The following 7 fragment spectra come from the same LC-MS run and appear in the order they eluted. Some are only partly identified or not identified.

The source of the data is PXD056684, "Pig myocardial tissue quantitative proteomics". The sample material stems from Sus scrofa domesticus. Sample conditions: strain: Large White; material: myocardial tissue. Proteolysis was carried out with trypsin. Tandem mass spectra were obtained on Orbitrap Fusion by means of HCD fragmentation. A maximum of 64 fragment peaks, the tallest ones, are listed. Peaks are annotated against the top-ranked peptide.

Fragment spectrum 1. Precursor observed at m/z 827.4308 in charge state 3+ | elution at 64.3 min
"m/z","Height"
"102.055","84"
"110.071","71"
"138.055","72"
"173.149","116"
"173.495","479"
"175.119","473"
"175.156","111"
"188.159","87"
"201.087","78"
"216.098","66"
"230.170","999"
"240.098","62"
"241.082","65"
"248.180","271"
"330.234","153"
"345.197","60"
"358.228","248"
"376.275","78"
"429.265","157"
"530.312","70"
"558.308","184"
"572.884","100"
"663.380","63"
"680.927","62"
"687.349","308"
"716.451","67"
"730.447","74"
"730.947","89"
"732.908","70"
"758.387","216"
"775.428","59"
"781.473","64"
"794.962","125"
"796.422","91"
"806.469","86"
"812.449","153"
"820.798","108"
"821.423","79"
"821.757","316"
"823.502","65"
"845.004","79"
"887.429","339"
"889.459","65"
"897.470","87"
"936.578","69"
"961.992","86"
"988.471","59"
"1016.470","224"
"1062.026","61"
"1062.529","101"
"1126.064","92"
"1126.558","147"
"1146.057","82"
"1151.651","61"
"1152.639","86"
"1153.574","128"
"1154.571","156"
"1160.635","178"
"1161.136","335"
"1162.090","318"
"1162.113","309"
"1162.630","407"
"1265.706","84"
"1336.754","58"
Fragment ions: nothing assigned
Proposed sequence: none found

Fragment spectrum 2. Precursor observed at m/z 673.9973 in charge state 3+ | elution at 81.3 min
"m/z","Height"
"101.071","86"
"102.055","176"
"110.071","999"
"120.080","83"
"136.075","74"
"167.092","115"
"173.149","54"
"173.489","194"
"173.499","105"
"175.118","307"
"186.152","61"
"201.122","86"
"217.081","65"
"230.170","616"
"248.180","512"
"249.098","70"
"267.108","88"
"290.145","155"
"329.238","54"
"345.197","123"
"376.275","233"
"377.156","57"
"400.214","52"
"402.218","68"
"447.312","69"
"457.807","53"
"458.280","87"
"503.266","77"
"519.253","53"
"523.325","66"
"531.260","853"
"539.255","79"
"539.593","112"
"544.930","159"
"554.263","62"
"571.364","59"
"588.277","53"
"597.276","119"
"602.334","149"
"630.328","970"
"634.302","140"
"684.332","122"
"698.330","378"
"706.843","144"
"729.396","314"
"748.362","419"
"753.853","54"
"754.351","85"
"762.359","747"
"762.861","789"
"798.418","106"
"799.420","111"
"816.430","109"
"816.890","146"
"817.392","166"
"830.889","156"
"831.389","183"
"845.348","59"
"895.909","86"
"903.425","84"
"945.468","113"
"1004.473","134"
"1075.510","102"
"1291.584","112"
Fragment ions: imm(H) 110.071 | b4 630.328 | b3 531.260 | cleaved tag 230.170 | b5 729.396 | imm(E) 102.055 | a4 602.334 | y8 1004.473 | b1 345.197 | b7 945.468 | y11 1291.584 | b6 816.430 | b6-H2O 798.418 | y9 1075.510 | imm(Q) 101.071 | y7 903.425 | a3 503.266 | b2 402.218 | y4 519.253
Proposed sequence: [TMT6plex]-DGEVVSEATQQQHEVL and a sodium ion in place of a proton (+21.982 Da), position not fixed by the fragments, highly likely

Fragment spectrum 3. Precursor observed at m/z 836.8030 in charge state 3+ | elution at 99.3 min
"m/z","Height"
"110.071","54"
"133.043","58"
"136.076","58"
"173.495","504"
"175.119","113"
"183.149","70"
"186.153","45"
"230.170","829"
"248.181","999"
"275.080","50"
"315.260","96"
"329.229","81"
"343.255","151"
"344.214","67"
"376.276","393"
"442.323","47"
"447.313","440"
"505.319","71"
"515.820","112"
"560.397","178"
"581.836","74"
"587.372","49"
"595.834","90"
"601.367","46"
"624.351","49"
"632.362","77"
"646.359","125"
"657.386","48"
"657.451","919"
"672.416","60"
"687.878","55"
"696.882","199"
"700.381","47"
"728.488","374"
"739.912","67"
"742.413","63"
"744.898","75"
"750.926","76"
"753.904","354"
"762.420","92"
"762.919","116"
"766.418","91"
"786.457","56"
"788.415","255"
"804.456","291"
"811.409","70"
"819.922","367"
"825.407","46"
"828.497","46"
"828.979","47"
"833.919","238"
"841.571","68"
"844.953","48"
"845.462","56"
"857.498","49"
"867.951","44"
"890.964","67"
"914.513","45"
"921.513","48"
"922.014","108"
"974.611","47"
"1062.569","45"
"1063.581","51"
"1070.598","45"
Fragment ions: cleaved tag 230.170 | y2 447.313 | y1 376.276 | b14 2+ 788.415 | y3 560.397
Proposed sequence: [TMT6plex]-GAGVRSPPDPPTDVLMQLAK[TMT6plex] at M+1, less likely; or [TMT6plex]-VVYLRC[Carbamidomethyl]TGGEVGATSALAPK[TMT6plex] at M+1, less likely
Another sequence also explains some of the peaks.

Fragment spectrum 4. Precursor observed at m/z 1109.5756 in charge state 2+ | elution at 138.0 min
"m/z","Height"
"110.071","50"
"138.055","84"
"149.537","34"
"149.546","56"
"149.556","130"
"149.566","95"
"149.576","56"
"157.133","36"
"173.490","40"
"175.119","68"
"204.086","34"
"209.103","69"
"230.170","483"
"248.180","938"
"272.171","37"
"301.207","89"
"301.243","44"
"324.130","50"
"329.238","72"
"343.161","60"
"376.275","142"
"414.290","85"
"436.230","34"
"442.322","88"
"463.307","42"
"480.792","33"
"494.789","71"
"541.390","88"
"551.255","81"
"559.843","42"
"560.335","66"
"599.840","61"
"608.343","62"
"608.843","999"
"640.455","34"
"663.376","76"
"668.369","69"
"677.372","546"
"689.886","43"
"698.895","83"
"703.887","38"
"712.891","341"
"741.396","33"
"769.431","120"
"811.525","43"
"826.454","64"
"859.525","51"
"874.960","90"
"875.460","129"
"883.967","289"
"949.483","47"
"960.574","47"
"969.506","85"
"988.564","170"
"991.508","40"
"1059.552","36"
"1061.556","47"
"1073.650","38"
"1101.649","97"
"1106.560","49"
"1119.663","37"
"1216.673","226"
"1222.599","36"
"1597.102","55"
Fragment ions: cleaved tag 230.170 | y1 376.275 | b5 769.431 | b1 301.207 | b2 414.290 | b6 826.454 | y2 463.307
Proposed sequence: [TMT6plex]-ALEPEGGEAEEREAGSK[TMT6plex] at M+1, more likely than not

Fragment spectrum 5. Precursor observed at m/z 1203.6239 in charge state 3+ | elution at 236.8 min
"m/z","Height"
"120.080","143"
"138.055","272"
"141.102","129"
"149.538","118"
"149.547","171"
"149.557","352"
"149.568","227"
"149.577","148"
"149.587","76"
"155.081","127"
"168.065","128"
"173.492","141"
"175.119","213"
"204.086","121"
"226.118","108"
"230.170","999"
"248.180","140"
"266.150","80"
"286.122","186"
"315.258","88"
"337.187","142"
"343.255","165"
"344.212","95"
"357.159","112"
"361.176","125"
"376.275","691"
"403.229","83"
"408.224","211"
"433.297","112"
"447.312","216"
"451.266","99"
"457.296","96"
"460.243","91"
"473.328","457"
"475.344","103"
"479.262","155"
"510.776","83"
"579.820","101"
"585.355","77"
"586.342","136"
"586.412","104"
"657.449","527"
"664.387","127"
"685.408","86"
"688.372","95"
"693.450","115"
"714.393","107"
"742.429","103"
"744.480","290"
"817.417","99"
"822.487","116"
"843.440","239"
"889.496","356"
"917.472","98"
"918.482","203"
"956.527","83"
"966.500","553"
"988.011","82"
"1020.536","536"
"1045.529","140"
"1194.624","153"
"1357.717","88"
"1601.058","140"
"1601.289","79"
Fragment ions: cleaved tag 230.170 | y1 376.275 | b7 1020.536 | y2 473.328 | b6 889.496 | internal PPAAA 408.224 | y16 2+ 918.482 | internal PMG 286.122 | b1 343.255 | internal PPAAAA 479.262 | imm(F) 120.080 | internal APPA 337.187 | b3 586.342 | internal PMGA 357.159 | internal APG 226.118 | y3 586.412 | b5 742.429 | a1 315.258 | b4 685.408 | internal APP 266.150
Proposed sequence: [TMT6plex]-IQDVGFMPMGAVAPGAPPAAAAPEATEEDLPK[TMT6plex] at M+2, highly likely
Molecular formula: C155[13C]8H258N36[15N]2O49S2 | Calculated mass: 3605.8515 Da | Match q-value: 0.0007 | Protein's organism: Sus scrofa

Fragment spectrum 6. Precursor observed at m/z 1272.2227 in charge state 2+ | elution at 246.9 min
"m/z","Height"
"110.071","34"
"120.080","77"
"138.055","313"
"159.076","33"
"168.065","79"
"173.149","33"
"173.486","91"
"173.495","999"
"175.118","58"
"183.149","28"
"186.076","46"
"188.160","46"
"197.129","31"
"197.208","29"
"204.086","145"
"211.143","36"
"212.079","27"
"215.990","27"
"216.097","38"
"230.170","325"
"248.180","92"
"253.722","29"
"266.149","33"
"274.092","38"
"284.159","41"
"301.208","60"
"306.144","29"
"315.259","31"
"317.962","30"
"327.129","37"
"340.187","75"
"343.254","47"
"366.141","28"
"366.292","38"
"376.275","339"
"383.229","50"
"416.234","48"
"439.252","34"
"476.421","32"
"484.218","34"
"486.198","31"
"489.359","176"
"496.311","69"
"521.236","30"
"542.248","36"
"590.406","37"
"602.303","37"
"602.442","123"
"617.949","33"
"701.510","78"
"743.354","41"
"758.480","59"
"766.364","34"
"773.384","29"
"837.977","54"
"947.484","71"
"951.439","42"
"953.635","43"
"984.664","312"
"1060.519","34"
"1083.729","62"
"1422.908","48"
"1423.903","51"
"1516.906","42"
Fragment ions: y1 376.275 | cleaved tag 230.170 | y2 489.359 | b1 301.208 | b2 416.234 | y6 953.635 | b6 951.439 | b4 602.303 | y3 590.406 | imm(H) 110.071
Proposed sequence: [TMT6plex]-ADGEYWLGLQNLHLLTLK[TMT6plex] at M+1, more likely than not; or [TMT6plex]-ADGEYWLGLQ[Deamidated]NLHLLTLK[TMT6plex], less likely; or [TMT6plex]-ADGEYWLGLQN[Deamidated]LHLLTLK[TMT6plex], less likely
Either deamidation, or the instrument picked a heavier isotope.

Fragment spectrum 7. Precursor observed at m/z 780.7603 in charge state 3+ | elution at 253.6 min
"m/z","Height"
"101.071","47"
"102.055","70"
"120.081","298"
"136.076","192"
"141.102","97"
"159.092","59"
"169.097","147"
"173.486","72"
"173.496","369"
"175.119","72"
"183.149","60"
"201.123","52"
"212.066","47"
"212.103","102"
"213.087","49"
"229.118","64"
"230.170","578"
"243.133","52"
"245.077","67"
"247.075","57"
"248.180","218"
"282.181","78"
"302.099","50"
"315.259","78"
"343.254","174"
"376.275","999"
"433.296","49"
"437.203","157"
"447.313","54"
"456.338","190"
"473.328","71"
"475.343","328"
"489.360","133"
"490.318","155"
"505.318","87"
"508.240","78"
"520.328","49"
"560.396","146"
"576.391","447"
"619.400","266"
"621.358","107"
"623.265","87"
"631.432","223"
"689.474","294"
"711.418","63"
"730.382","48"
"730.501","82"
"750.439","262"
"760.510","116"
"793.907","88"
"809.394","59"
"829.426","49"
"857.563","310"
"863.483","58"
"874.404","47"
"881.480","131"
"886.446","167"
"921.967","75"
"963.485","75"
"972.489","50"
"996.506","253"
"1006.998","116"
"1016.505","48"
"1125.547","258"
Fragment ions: y1 376.275 | cleaved tag 230.170 | y3 576.391 | y2 475.343 | y4 689.474 | b3 619.400 | b4 750.439 | b7 1125.547 | b6 996.506 | imm(Y) 136.076 | b2 456.338 | b1 343.254 | b5 881.480 | y5 760.510 | a1 315.259 | imm(E) 102.055 | internal DE 245.077 | internal MD 247.075 | internal TV 201.123 | internal EI 243.133
Proposed sequence: [TMT6plex]-ILYMMDEINNP[Oxidation]ALTVK[TMT6plex] at M+1, almost certain
Molecular formula: C99[13C]8H177N21[15N]2O30S2 | Calculated mass: 2338.2682 Da